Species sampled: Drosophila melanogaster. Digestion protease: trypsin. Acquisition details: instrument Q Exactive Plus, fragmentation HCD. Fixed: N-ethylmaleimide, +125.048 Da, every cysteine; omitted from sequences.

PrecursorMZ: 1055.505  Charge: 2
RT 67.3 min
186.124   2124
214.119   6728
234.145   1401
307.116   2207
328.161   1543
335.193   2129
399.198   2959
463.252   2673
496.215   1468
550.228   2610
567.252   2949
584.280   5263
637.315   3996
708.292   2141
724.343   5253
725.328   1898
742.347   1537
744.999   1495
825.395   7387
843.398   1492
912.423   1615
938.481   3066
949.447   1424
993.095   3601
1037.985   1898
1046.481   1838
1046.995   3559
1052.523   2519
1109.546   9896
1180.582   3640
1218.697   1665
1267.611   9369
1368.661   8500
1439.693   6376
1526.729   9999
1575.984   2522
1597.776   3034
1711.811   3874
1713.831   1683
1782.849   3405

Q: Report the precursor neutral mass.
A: Taking the proton mass 1.00728 off the m/z and then multiplying by 2 gives 2108.995 Da.

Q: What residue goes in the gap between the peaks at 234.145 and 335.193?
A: A residue mass of 101.048, that of threonine (T), matches the observed gap of 101.048.

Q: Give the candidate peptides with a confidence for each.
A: NVNANASATSAGNLTSSSGATSK
Chance of being right: 99%

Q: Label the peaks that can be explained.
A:
| m/z | ion |
|---|---|
| 186.124 | a2 |
| 214.119 | b2 |
| 234.145 | y2 |
| 328.161 | b3 |
| 335.193 | y3 |
| 399.198 | b4 |
| 463.252 | y5 |
| 496.215 | b5-NH3 |
| 567.252 | b6-NH3 |
| 584.280 | b6 |
| 637.315 | y7 |
| 724.343 | y8 |
| 725.328 | b8-NH3 |
| 742.347 | b8 |
| 825.395 | y9 |
| 843.398 | b9 |
| 912.423 | b10-H2O |
| 938.481 | y10 |
| 1046.995 | prec-NH3(2+) |
| 1052.523 | y11 |
| 1109.546 | y12 |
| 1180.582 | y13 |
| 1267.611 | y14 |
| 1368.661 | y15 |
| 1439.693 | y16 |
| 1526.729 | y17 |
| 1597.776 | y18 |
| 1711.811 | y19 |
| 1782.849 | y20 |

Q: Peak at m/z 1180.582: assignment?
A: The peak at m/z 1180.582 is assigned to y13, which represents the last 13 residues (AGNLTSSSGATSK), charge 1+.

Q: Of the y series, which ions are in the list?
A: y2, y3, y5, y7, y8, y9, y10, y11, y12, y13, y14, y15, y16, y17, y18, y19 and y20.

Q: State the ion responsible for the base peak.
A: For m/z 1526.729, the assignment is y17: the last 17 residues (SATSAGNLTSSSGATSK), charge 1+.